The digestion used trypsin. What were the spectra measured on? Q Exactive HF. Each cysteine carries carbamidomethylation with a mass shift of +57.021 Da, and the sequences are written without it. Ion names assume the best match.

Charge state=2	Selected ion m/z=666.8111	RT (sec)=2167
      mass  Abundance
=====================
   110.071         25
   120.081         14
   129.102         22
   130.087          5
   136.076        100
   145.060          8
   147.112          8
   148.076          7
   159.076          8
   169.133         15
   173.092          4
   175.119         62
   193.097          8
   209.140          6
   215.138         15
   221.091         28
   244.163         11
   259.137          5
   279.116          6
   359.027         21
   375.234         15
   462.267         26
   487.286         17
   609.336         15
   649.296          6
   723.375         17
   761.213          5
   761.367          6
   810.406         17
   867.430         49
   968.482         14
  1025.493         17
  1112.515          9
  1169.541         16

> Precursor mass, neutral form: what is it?
The expression (m/z − 1.00728) × 2 evaluates to 1331.608 Da.

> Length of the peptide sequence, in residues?
Residues: 13.

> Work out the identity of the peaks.
mz,ion
175.119,y1 +R
375.234,y3 +SL
462.267,y4 +S
609.336,y5 +F
723.375,y6 +N
810.406,y7 +S
867.430,y8 +G
968.482,y9 +T
1025.493,y10 +G
1112.515,y11 +S
1169.541,y12 +G
221.091,b2 +YG
193.097,a2
145.060,int GS
159.076,int GT
120.081,immonium F
136.076,immonium Y

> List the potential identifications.
YGSGTGSNFSSLR (near certain, 99%)

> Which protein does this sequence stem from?
Vitamin B12-dependent ribonucleotide reductase (SAMN04488557_1937, A0A1I7NFM8, Hyphomicrobium facile), residues 227 to 239 (other genes whose proteins hold it: 1).